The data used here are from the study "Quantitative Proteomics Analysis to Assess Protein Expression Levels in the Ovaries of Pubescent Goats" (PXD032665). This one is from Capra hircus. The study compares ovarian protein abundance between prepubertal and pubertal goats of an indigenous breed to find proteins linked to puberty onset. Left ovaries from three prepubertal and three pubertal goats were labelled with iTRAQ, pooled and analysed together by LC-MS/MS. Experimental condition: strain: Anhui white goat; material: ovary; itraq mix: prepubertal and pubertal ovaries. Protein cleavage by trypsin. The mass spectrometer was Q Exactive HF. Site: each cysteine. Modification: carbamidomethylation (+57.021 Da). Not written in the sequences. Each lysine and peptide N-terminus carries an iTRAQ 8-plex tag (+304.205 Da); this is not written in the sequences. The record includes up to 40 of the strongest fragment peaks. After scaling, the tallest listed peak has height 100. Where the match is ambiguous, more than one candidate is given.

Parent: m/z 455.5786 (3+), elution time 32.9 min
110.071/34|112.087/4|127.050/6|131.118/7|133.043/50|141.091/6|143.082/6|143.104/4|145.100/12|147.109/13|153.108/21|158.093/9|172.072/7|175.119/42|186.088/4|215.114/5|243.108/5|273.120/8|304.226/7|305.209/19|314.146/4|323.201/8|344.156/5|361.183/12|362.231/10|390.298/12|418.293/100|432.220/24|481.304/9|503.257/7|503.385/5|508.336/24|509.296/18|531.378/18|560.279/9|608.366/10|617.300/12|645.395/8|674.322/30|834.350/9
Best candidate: LLCGGGAAADR
Probability correct: 99%
Other contenders: nothing close
Mods: only the fixed ones; Elemental formula: C49[13C]7H97N18[15N]O18S; Precursor mass error: -3.3 ppm; Cleavages seen: 9 of 10; Protein: aldehyde dehydrogenase (NAD(+)) (ALDH2, A0A8C2RNY7); Position in protein: 387-397; Organism: Capra hircus
Fragment ions: 112.087 = immonium R-NH3, 133.043 = immonium C(cam), 143.082 = int(AA), 158.093 = y1-NH3, 172.072 = int(GGG), 175.119 = y1, 186.088 = int(GGA), 243.108 = int(GGGA), 273.120 = y2-NH3, 344.156 = y3-NH3, 361.183 = y3, 390.298 = a1, 418.293 = b1, 432.220 = y4, 503.257 = y5, 503.385 = a2, 531.378 = b2, 560.279 = y6, 617.300 = y7, 674.322 = y8, 834.350 = y9